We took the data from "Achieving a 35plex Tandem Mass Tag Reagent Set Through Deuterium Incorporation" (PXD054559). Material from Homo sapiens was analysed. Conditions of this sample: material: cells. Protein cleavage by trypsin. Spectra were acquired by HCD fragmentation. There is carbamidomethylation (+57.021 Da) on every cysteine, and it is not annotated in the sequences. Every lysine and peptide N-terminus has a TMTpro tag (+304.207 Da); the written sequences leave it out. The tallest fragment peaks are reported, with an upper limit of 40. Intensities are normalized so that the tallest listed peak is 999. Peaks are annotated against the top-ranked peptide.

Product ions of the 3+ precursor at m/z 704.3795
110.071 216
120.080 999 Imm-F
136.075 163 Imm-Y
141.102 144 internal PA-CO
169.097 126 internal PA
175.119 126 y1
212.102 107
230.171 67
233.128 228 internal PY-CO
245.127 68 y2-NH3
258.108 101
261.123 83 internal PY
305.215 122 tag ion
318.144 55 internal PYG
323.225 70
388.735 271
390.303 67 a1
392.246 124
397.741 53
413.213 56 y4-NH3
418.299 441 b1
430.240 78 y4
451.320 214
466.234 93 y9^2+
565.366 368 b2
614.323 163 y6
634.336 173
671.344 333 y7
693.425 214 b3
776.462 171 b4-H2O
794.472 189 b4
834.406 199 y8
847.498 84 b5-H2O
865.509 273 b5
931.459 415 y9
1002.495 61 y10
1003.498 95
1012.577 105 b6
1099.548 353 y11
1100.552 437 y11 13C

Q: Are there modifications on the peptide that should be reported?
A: No reportable modification.

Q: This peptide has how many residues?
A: 17 residues.

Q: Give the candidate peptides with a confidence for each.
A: LFQTAFPAPYGPSPASR (confidence 99%)